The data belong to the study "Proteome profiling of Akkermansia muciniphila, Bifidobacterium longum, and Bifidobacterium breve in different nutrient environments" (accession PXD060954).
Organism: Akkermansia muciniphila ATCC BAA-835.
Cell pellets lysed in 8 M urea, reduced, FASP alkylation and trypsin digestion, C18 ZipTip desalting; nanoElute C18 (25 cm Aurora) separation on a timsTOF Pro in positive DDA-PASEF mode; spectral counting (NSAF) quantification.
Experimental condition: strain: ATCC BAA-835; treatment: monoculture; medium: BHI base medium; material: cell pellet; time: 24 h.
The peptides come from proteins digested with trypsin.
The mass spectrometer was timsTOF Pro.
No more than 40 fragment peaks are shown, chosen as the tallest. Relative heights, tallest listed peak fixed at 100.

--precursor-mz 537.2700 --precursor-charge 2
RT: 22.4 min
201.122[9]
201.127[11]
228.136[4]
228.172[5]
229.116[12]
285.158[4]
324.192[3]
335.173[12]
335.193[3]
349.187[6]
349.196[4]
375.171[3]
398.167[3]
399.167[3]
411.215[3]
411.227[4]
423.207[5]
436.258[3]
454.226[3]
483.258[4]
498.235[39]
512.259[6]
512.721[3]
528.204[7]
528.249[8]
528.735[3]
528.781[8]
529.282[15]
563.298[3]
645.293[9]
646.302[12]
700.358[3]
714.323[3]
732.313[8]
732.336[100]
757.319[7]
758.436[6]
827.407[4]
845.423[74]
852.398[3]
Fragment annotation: {"y3": 335.173, "y4": 498.235, "y5": 645.293, "y6": 732.336, "y7": 845.423, "y7++": 423.207, "b2": 229.116, "y6-H2O": 714.323, "y7-H2O": 827.407, "b3-H2O": 324.192, "b4-H2O": 411.227, "b7-H2O": 852.398, "a2": 201.122, "int. SFY": 398.167}
Assignment: DLLSFYMGK
Estimated confidence: confident, 99%
Chemical formula: C50H76N10O14S
Calculated monoisotopic mass: 1072.5263 Da
Mass error: -0.8 ppm
Bonds covered: 5 of 8
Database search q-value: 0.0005
Protein's organism: Akkermansia muciniphila